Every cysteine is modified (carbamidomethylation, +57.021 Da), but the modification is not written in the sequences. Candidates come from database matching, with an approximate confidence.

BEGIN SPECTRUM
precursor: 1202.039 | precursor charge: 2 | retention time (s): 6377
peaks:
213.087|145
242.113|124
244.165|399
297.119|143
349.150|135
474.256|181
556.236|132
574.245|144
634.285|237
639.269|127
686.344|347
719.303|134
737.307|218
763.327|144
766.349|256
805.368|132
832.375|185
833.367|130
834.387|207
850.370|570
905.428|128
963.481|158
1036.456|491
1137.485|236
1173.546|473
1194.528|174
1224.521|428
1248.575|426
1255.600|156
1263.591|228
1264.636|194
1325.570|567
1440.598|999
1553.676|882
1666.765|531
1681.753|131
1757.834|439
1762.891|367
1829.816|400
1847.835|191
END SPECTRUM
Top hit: ASTEGQYLLDTSTWSECTEPK
Confidence: 99%
Chemical formula: C102H155N25O40S | Explained intensity: 63% | Bond coverage: 12 of 20 | Neutral mass: 2402.063 Da
Peak identities: 1440.598 is y12; 1553.676 is y13; 850.370 is y7; 1325.570 is y11; 1666.765 is y14; 1224.521 is y10; 1248.575 is b12-H2O; 1829.816 is y15; 244.165 is y2; 634.285 is y5; 1137.485 is y9; 737.307 is b7; 832.375 is b8-H2O; 474.256 is y4; 963.481 is b9; 574.245 is b6; 763.327 is y6; 349.150 is int(GQY); 719.303 is b7-H2O; 556.236 is b6-H2O; 833.367 is b8-NH3; 242.113 is b3-H2O

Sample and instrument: The sample material stems from Homo sapiens. Conditions of this sample: strain: LoVo. The fragmentation method was HCD.